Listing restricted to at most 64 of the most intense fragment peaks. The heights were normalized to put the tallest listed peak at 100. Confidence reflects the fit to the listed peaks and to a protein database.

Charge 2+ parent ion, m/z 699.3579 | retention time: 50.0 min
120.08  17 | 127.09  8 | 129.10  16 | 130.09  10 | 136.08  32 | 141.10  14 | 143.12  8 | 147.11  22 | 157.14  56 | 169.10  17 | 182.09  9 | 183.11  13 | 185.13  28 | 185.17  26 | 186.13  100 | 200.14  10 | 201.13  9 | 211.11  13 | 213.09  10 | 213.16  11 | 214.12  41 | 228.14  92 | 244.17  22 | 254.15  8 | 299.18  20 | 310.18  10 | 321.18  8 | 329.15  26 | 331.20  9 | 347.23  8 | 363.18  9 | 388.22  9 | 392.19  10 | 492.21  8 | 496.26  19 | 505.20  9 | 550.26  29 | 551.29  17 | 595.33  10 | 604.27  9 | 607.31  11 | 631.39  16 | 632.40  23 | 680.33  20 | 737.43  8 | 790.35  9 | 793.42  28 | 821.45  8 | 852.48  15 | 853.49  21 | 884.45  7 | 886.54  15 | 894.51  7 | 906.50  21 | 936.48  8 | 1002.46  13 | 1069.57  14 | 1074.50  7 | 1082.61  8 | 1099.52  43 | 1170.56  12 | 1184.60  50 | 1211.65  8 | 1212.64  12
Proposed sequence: NVDYLIEYGSPK, 0.99
PTMs: none
Chemical formula: C64H96N14O21
Theoretical neutral mass: 1396.6874 Da
Explained intensity: 38%
Taxon: Leuconostoc gelidum
Observed mass: 1396.701 Da
Order not shown by the fragments: N1-V2
Ion assignments: y1 +K at 147.11; y2 +P at 244.17; y3 +S at 331.20; y4 +G at 388.22; y5 +Y at 551.29; y6 +E at 680.33; y7 +I at 793.42; y8 +L at 906.50; y9 +Y at 1069.57; y10 +D at 1184.60; b2 +NV at 214.12; b3 +D at 329.15; b4 +Y at 492.21; y1-H2O at 129.10; y1-NH3 at 130.09; a2 at 186.13; int DYL at 392.19; immonium Y at 136.08
Likely interfering peptide: LNAPDYEVWYK, charge 2, m/z 699.35; its peaks: b2 at 228.14; b3 at 299.18; y2 at 310.18; y3 at 496.26; y4 at 595.33; y7 at 1002.46; y8 at 1099.52; y9 at 1170.56

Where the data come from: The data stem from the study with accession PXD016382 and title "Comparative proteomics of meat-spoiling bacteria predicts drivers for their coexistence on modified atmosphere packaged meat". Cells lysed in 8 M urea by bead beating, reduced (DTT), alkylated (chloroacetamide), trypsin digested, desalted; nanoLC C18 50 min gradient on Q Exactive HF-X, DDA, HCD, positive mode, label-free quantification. Experimental condition: material: bacterial cells; medium: meat simulation medium; time: exponential growth phase. Protease used: trypsin. Instrument and fragmentation method: Q Exactive HF-X, HCD.